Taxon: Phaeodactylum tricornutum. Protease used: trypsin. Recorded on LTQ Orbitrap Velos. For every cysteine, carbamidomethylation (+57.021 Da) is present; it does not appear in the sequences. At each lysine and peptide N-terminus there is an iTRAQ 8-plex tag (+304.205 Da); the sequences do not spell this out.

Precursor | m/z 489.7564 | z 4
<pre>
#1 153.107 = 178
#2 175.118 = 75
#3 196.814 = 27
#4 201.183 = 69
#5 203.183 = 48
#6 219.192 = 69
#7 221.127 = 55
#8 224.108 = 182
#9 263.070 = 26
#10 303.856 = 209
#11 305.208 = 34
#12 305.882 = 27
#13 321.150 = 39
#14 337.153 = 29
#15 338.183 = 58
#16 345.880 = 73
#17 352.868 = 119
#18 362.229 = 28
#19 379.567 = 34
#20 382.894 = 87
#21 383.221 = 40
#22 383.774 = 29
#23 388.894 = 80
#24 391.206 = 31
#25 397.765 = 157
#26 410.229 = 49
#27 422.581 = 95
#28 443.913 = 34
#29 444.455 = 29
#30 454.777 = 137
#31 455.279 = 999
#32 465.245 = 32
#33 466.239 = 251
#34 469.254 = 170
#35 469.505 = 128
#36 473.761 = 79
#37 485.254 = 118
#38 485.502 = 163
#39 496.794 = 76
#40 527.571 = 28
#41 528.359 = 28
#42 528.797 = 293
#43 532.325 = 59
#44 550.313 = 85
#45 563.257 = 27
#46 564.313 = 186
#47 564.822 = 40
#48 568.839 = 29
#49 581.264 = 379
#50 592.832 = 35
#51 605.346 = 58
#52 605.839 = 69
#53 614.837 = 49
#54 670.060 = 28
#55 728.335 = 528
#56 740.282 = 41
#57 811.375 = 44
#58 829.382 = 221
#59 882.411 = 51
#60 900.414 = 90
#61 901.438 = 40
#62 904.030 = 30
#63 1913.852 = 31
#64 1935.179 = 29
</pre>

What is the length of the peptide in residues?
11 residues long.

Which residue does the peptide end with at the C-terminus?
The residue is arginine (R).

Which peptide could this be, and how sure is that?
GKDM[Oxidation]ATFDQYR (99%)

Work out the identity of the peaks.
y1 (175.118), internal DM[Oxidation] (263.070), tag ion (305.208), y2-NH3 (321.150), y2 (338.183), b1 (362.229), b2(2+) (397.765), b3(2+) (455.279), y3 (466.239), p-H2O(4+) (485.254), p-NH3(4+) (485.502), b4(2+) (528.797), y4-H2O (563.257), b5(2+) (564.313), y4 (581.264), b6-H2O(2+) (605.839), b6(2+) (614.837), y5 (728.335), y6-H2O (811.375), y6 (829.382), y7-H2O (882.411), y7 (900.414)

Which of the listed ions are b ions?
b1, b2, b3, b4, b5 and b6.

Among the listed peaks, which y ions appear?
y1, y2, y3, y4, y5, y6 and y7.

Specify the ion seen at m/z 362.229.
Peak at m/z 362.229, assigned b1: the first residue (G), charge 1+.

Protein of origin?
Protein fucoxanthin chlorophyll a/c protein (PTTT1_LOCUS43426, A0A8J9X5X0), residues 54 to 64.